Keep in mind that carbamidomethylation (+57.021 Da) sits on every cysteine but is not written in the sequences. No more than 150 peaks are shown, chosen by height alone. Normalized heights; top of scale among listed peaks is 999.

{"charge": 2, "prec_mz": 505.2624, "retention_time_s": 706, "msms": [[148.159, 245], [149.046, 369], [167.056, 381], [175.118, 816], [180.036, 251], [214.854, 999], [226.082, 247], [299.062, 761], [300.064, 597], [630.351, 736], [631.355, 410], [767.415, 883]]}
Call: NQHGEVVAR
Reliability: probable, 90%
Modified residues: none
Calculated mass: 1008.5101 Da
Precursor mass error: +0.2 ppm
Intensity explained: 46%
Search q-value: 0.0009
Measured neutral mass: 1008.510 Da
Annotated peaks:
175.118 y1
226.082 b2-17
630.351 y6
631.355 y6 iso1
767.415 y7

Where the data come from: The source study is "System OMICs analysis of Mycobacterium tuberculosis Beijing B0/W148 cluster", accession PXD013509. Sample: Mycobacterium tuberculosis. Recorded for this sample: material: cells; medium: Middlebrook 7H9 with OADC; extract: whole-cell lysate, in-gel trypsin digest. Digested with trypsin. Source instrument: Q Exactive.